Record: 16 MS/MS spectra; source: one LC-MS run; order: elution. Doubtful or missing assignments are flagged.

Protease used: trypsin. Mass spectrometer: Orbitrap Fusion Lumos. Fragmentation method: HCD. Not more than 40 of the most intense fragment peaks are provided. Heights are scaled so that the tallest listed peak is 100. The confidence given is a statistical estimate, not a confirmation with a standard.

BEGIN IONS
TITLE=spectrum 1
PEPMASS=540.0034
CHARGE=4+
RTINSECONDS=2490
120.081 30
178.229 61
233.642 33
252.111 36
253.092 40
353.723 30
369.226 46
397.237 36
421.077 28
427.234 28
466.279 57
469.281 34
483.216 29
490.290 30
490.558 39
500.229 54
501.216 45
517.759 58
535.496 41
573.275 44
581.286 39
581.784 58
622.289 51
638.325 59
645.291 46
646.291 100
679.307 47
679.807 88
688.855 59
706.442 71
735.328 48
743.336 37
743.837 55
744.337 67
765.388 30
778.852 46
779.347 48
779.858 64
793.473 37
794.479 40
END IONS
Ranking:
1. NHFTVAQN[Deamidated]ERFDDDYRK with an M+1 precursor | weak
2. N[Deamidated]HFTVAQNERFDDDYRK with an M+1 precursor | very weak
3. NHFTVAQ[Deamidated]NERFDDDYRK with an M+1 precursor | very weak
Annotated peaks (first sequence): 466.279 = y3; 233.642 = y3(2+); 622.289 = y9(2+); 679.807 = y10(2+); 743.837 = y11(2+); 779.347 = y12(2+); 252.111 = b2; 500.229 = b4; 679.307 = y5-NH3; 735.328 = y11-NH3(2+); 581.286 = b5-H2O; 535.496 = p-NH3(4+); 120.081 = immonium F; 744.337 = y11(2+)+i

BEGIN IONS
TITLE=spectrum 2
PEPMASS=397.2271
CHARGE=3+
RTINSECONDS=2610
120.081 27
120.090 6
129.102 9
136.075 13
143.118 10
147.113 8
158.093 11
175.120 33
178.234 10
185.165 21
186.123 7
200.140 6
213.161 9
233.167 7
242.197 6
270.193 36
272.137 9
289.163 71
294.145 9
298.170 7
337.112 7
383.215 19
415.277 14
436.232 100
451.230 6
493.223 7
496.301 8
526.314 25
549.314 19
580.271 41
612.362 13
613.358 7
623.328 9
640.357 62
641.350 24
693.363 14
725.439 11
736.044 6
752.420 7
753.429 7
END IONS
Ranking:
1. RLQQNLFGGR with an M+1 precursor | very strong
Modifications: none
Monoisotopic mass: 1187.6523 Da
Residues the ladder does not order: R1-L2
Annotated peaks: 175.120 = y1; 289.163 = y3; 436.232 = y4; 549.314 = y5; 270.193 = b2; 526.314 = b4; 640.357 = b5; 753.429 = b6; 158.093 = y1-NH3; 272.137 = y3-NH3; 623.328 = b5-NH3; 242.197 = a2; 612.362 = a5; 725.439 = a6; 120.081 = immonium F

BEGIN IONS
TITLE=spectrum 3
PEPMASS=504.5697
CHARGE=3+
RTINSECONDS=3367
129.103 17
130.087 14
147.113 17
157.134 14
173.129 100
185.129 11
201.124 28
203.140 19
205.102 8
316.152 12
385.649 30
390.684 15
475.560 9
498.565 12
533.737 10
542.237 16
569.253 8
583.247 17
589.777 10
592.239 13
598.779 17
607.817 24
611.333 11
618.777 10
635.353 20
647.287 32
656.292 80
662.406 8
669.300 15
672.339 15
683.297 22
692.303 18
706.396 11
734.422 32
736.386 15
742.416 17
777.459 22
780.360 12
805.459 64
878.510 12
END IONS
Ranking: unidentified

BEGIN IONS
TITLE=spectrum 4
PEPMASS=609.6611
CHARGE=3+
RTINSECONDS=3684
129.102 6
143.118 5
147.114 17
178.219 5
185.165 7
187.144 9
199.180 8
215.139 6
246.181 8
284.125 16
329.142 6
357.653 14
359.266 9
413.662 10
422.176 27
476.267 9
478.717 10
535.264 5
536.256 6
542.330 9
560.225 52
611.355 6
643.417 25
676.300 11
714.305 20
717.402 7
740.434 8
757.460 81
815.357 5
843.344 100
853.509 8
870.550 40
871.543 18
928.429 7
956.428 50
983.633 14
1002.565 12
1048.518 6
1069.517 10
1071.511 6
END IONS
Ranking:
1. RC[Carbamidomethyl]ENPGELLNGQVIVK with an M+1 precursor | very strong
Modifications: carbamidomethylation on C2
Monoisotopic mass: 1824.9516 Da
Residues the ladder does not order: R1-N4, G11-V13
Annotated peaks: 147.114 = y1; 246.181 = y2; 359.266 = y3; 643.417 = y6; 757.460 = y7; 870.550 = y8; 983.633 = y9; 560.225 = b4; 329.142 = b5(2+); 714.305 = b6; 357.653 = b6(2+); 843.344 = b7; 422.176 = b7(2+); 956.428 = b8; 478.717 = b8(2+); 1069.517 = b9; 535.264 = b9(2+); 129.102 = y1-H2O; 740.434 = y7-NH3; 853.509 = y8-NH3; 413.662 = b7-NH3(2+); 676.300 = b12-NH3(2+); 928.429 = a8; 284.125 = int PGE

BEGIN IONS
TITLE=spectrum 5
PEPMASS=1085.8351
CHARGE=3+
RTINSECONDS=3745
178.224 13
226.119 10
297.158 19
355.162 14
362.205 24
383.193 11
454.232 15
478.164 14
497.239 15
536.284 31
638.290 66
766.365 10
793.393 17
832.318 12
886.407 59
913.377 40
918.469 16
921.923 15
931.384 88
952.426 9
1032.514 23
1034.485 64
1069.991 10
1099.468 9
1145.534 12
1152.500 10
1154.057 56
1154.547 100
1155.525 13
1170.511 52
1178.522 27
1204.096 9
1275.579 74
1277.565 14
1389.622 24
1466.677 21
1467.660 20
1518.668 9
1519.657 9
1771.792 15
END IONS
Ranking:
1. C[Carbamidomethyl]SETPEQVPAAP[Oxidation]QAPGVENPPEADC[Carbamidomethyl]MIGTGK with an M+2 precursor | moderate
2. C[Carbamidomethyl]SETPEQVPAAPQAP[Oxidation]GVENPPEADC[Carbamidomethyl]MIGTGK with an M+2 precursor | very weak
Annotated peaks (first sequence): 362.205 = y4; 766.365 = y7; 952.426 = y9; 1178.522 = y11; 1275.579 = y12; 638.290 = y12(2+); 1389.622 = y13; 1518.668 = y14; 1771.792 = y17; 886.407 = y17(2+); 921.923 = y18(2+); 478.164 = b4; 832.318 = b7; 931.384 = b8; 1099.468 = b10; 1170.511 = b11; 913.377 = b8-H2O; 1152.500 = b11-H2O; 226.119 = int APG; 297.158 = int QAP; 355.162 = int PEQ; 383.193 = int PGVE; 454.232 = int PEQV; 497.239 = int PGVEN

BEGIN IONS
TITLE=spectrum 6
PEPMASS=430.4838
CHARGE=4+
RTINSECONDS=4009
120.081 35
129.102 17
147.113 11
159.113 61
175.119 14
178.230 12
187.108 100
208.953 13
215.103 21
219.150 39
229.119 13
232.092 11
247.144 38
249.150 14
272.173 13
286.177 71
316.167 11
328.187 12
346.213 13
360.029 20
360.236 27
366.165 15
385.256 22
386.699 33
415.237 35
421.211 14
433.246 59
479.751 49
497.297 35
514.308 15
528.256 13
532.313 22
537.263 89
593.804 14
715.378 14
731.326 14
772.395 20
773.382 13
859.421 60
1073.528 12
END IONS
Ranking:
1. SVVFVIDVSGSMHGRK with an M+1 precursor | very strong
Modifications: none
Monoisotopic mass: 1716.8981 Da
Residues the ladder does not order: S1-V2, S11-M12, G14-R15
Annotated peaks: 147.113 = y1; 360.236 = y3; 497.297 = y4; 249.150 = y4(2+); 715.378 = y6; 772.395 = y7; 386.699 = y7(2+); 859.421 = y8; 479.751 = y9(2+); 1073.528 = y10; 537.263 = y10(2+); 593.804 = y11(2+); 187.108 = b2; 286.177 = b3; 433.246 = b4; 532.313 = b5; 129.102 = y1-H2O; 421.211 = y8-H2O(2+); 528.256 = y10-H2O(2+); 415.237 = b4-H2O; 514.308 = b5-H2O; 159.113 = a2; 215.103 = int DV; 219.150 = int VF-CO; 229.119 = int ID; 232.092 = int SGS; 247.144 = int VF; 328.187 = int VID; 346.213 = int VVF; 120.081 = immonium F

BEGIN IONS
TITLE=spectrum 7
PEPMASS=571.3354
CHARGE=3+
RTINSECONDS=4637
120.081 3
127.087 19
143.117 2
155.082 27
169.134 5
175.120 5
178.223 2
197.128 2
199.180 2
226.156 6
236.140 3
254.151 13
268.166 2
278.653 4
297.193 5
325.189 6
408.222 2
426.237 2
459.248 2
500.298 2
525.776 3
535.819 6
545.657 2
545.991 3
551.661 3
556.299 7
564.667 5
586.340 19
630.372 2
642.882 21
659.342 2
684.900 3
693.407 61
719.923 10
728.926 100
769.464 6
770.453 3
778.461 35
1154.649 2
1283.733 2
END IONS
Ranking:
1. GPVATLTANRVWGVLR with an M+2 precursor | very strong
Modifications: none
Monoisotopic mass: 1708.9737 Da
Residues the ladder does not order: N9-V11, W12-L15
Annotated peaks: 175.120 = y1; 630.372 = y5; 500.298 = y8(2+); 535.819 = y9(2+); 586.340 = y10(2+); 642.882 = y11(2+); 693.407 = y12(2+); 728.926 = y13(2+); 778.461 = y14(2+); 551.661 = y15(3+); 155.082 = b2; 254.151 = b3; 325.189 = b4; 426.237 = b5; 1154.649 = y10-NH3; 684.900 = y12-NH3(2+); 719.923 = y13-H2O(2+); 236.140 = b3-H2O; 408.222 = b5-H2O; 127.087 = a2; 226.156 = a3; 297.193 = a4; 564.667 = p-H2O(3+); 169.134 = int PV-CO; 197.128 = int PV; 268.166 = int PVA; 556.299 = int NRVW

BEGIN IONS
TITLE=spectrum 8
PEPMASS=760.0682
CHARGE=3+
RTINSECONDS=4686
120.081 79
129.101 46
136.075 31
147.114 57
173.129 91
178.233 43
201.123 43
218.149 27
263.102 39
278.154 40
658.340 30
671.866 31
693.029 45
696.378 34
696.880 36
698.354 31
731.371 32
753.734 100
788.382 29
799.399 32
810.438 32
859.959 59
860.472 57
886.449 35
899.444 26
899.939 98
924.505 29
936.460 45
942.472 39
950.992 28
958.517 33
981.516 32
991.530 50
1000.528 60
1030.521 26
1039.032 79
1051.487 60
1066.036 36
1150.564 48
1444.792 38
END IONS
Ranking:
1. SLDDKVLDKIVDHTSFSVMK with an M+1 precursor | very strong
Modifications: none
Monoisotopic mass: 2276.1722 Da
Residues the ladder does not order: S1-L2, D4-K5, L7-D8, K9-I10, S15-S17
Annotated peaks: 147.114 = y1; 278.154 = y2; 698.354 = y6; 799.399 = y7; 936.460 = y8; 1051.487 = y9; 1150.564 = y10; 696.378 = y12(2+); 810.438 = y14(2+); 859.959 = y15(2+); 981.516 = y17(2+); 1039.032 = y18(2+); 693.029 = y18(3+); 201.123 = b2; 658.340 = b6; 886.449 = b8; 950.992 = b17(2+); 1000.528 = b18(2+); 1066.036 = b19(2+); 129.101 = y1-H2O; 1030.521 = y18-NH3(2+); 731.371 = b13-NH3(2+); 942.472 = b17-NH3(2+); 991.530 = b18-H2O(2+); 173.129 = a2; 753.734 = p-H2O(3+); 120.081 = immonium F; 696.880 = y12(2+)+i

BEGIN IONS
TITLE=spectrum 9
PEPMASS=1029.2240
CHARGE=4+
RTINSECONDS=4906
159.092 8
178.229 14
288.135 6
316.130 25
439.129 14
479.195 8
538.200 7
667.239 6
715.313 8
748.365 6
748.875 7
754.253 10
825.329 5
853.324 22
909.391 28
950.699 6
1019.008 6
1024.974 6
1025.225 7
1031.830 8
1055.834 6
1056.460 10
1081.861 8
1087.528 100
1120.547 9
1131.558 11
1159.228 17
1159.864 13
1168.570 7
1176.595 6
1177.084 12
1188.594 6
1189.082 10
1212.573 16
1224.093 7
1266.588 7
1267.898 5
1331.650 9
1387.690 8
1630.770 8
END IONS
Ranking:
1. WEYC[Carbamidomethyl]DVPAC[Carbamidomethyl]SALDVANPEGRPTEPLTKFPEFGSC[Carbamidomethyl]GR with an M+1 precursor | strong
Modifications: carbamidomethylation on C4, carbamidomethylation on C9 and carbamidomethylation on C34
Monoisotopic mass: 4111.8503 Da
Residues the ladder does not order: W1-E2, C4-D5, P7-A11, L12-V14, P17-E23, P24-K27, P29-R36
Annotated peaks: 909.391 = y8; 1056.460 = y9; 748.365 = y13(2+); 1131.558 = y20(2+); 1188.594 = y21(2+); 1224.093 = y22(2+); 1387.690 = y25(2+); 1630.770 = y30(2+); 1087.528 = y30(3+); 1120.547 = y31(3+); 1266.588 = y34(3+); 316.130 = b2; 479.195 = b3; 754.253 = b5; 853.324 = b6; 288.135 = a2; 825.329 = a6; 439.129 = int YC[Carbamidomethyl]D; 538.200 = int YC[Carbamidomethyl]DV; 159.092 = immonium W

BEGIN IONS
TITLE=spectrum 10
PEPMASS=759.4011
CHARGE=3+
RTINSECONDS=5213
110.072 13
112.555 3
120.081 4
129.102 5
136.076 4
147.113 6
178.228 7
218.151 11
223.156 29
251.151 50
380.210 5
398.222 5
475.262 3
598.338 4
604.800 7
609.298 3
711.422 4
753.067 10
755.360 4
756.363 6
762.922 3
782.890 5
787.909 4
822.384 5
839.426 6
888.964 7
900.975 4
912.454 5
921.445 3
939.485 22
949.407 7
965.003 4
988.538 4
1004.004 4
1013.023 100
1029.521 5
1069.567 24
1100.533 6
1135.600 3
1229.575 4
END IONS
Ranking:
1. HLFTVLVQETREAFEQEAK with an M+1 precursor | very strong
Modifications: none
Monoisotopic mass: 2274.1644 Da
Residues the ladder does not order: V7-E9, T10-A13, F14-E15
Annotated peaks: 147.113 = y1; 218.151 = y2; 604.800 = y10(2+); 782.890 = y13(2+); 839.426 = y14(2+); 888.964 = y15(2+); 939.485 = y16(2+); 1013.023 = y17(2+); 1069.567 = y18(2+); 251.151 = b2; 398.222 = b3; 598.338 = b5; 711.422 = b6; 762.922 = b13(2+); 900.975 = b15(2+); 965.003 = b16(2+); 1029.521 = b17(2+); 129.102 = y1-H2O; 380.210 = b3-H2O; 223.156 = a2; 753.067 = p-H2O(3+); 110.072 = immonium H; 120.081 = immonium F

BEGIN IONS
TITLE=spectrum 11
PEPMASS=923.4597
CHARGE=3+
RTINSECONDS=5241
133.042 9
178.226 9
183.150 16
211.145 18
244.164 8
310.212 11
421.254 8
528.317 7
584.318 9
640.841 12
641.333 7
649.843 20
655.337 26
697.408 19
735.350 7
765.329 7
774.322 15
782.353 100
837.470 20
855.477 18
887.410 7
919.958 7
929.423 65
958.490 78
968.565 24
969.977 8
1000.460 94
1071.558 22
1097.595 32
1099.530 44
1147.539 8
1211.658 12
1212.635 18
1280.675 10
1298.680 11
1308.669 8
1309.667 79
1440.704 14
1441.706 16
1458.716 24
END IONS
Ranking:
1. AVHLYISALENSC[Carbamidomethyl]PLVAFPC[Carbamidomethyl]TNYK with an M+1 precursor | very strong
Modifications: carbamidomethylation on C13 and carbamidomethylation on C20
Monoisotopic mass: 2766.3509 Da
Residues the ladder does not order: A1-L4, S7-A8, P14-L15, P19-K24
Annotated peaks: 782.353 = y6; 929.423 = y7; 1000.460 = y8; 1099.530 = y9; 1309.667 = y11; 655.337 = y11(2+); 735.350 = y12(2+); 421.254 = b4; 584.318 = b5; 697.408 = b6; 855.477 = b8; 968.565 = b9; 1097.595 = b10; 1211.658 = b11; 1298.680 = b12; 649.843 = b12(2+); 1458.716 = b13; 765.329 = y6-NH3; 837.470 = b8-H2O; 1280.675 = b12-H2O; 640.841 = b12-H2O(2+); 641.333 = b12-NH3(2+); 1440.704 = b13-H2O; 183.150 = int PL-CO; 211.145 = int PL; 310.212 = int PLV; 528.317 = int PLVAF; 133.042 = immonium C(cam); 1441.706 = b13-H2O+i

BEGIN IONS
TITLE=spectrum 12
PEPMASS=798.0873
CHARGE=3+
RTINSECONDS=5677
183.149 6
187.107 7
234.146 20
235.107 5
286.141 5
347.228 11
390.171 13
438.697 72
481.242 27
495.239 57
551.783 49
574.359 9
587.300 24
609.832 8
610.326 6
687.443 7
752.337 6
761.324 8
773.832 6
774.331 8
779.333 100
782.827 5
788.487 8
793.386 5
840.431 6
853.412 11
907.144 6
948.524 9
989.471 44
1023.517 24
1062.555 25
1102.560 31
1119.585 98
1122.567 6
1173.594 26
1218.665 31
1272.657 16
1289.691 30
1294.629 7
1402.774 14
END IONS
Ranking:
1. HPDSDLNPLLAVGNC[Carbamidomethyl]TLNLLSK with an M+1 precursor | very strong
Modifications: carbamidomethylation on C15
Monoisotopic mass: 2390.2264 Da
Residues the ladder does not order: H1-N7, N18-L19, S21-K22
Annotated peaks: 234.146 = y2; 347.228 = y3; 574.359 = y5; 687.443 = y6; 788.487 = y7; 948.524 = y8; 1062.555 = y9; 1119.585 = y10; 1218.665 = y11; 609.832 = y11(2+); 1289.691 = y12; 1402.774 = y13; 779.333 = b7; 390.171 = b7(2+); 438.697 = b8(2+); 989.471 = b9; 495.239 = b9(2+); 1102.560 = b10; 551.783 = b10(2+); 1173.594 = b11; 587.300 = b11(2+); 1272.657 = b12; 761.324 = b7-H2O; 793.386 = b15-H2O(2+)

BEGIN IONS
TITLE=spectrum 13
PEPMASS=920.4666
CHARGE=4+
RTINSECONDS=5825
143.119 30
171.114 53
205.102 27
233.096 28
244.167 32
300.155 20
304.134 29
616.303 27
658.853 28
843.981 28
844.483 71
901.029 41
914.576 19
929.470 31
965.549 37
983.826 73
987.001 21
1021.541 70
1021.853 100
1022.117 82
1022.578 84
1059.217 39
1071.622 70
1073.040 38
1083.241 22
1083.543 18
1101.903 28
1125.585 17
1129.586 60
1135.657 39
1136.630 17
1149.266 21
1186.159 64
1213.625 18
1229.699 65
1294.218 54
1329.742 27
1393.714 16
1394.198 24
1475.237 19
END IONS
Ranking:
1. TMAAGALLYDNWILTAAHAVYDQREDTASLQIR with an M+1 precursor | moderate
2. TMAAGALLYDN[Deamidated]WILTAAHAVYDQREDTASLQIR | very weak
Annotated peaks (first sequence): 658.853 = y11(2+); 987.001 = y17(2+); 1073.040 = y19(2+); 1129.586 = y20(2+); 1393.714 = y24(2+); 929.470 = y24(3+); 1475.237 = y25(2+); 983.826 = y25(3+); 1059.217 = y27(3+); 1101.903 = y29(3+); 1125.585 = y30(3+); 1149.266 = y31(3+); 233.096 = b2; 304.134 = b3; 205.102 = a2

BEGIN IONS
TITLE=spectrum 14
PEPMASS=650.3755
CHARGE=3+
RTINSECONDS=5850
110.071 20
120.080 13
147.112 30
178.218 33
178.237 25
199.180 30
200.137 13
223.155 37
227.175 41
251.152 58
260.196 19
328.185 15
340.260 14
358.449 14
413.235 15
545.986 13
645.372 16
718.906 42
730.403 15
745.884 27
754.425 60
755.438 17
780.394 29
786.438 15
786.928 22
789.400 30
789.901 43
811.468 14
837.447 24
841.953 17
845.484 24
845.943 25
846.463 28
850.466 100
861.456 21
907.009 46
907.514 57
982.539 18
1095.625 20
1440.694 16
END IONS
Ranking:
1. VDLLAPMIIHSILTQGAR with an M+1 precursor | strong
Modifications: none
Monoisotopic mass: 1947.0976 Da
Residues the ladder does not order: V1-L3, P6-I8, S11-I12, L13-R18
Annotated peaks: 645.372 = y6; 845.484 = y8; 982.539 = y9; 1095.625 = y10; 718.906 = y13(2+); 754.425 = y14(2+); 328.185 = b3; 110.071 = immonium H

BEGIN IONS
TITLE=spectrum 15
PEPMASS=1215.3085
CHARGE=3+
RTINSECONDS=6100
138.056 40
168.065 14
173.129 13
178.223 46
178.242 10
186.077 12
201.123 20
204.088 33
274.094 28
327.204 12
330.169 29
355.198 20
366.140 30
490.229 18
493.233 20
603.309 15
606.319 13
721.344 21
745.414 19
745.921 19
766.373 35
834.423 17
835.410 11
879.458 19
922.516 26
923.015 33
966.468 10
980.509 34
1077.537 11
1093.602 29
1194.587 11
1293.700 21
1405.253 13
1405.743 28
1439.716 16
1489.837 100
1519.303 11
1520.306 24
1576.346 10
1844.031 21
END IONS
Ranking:
1. SLEYLDLSFNQM[Oxidation]TKLPSGLPVSLLTLYLDNNK with an M+1 precursor | strong
Modifications: oxidation on M12
Monoisotopic mass: 3641.8903 Da
Residues the ladder does not order: S1-L2, S8-L15, P16-L19, P20-V21, S22-L23, D29-K32
Annotated peaks: 490.229 = y4; 603.309 = y5; 766.373 = y6; 879.458 = y7; 980.509 = y8; 1093.602 = y9; 1293.700 = y11; 1489.837 = y13; 745.414 = y13(2+); 1844.031 = y17; 922.516 = y17(2+); 1405.253 = y25(2+); 1519.303 = y27(2+); 201.123 = b2; 330.169 = b3; 493.233 = b4; 606.319 = b5; 721.344 = b6; 834.423 = b7; 1077.537 = b19(2+); 173.129 = a2; 355.198 = int LPSG; 745.921 = y13(2+)+i; 923.015 = y17(2+)+i

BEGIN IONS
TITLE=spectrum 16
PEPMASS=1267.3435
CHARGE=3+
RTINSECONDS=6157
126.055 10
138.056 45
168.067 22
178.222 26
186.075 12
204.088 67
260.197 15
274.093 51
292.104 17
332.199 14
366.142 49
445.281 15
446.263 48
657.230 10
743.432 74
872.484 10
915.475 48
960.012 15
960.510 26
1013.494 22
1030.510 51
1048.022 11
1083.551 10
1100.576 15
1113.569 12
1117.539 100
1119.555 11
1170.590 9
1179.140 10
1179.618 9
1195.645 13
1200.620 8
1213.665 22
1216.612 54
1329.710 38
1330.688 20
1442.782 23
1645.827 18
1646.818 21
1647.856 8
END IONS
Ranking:
1. AIFILNEANNLGM[Oxidation]LDPNSVSLIILVSDGDPTVGELK with an M+2 precursor | strong
Modifications: oxidation on M13
Monoisotopic mass: 3796.9809 Da
Residues the ladder does not order: A1-F3, L5-A8, G12-D15, P16-I22, G28-D29, P30-V32, G33-E34, L35-K36
Annotated peaks: 260.197 = y2; 446.263 = y4; 743.432 = y7; 915.475 = y9; 1030.510 = y10; 1117.539 = y11; 1216.612 = y12; 1329.710 = y13; 1442.782 = y14; 332.199 = b3; 445.281 = b4; 872.484 = b8; 1100.576 = b10; 1213.665 = b11; 1645.827 = b15; 1013.494 = y10-NH3; 1083.551 = b10-NH3; 1195.645 = b11-H2O; 1646.818 = b15+i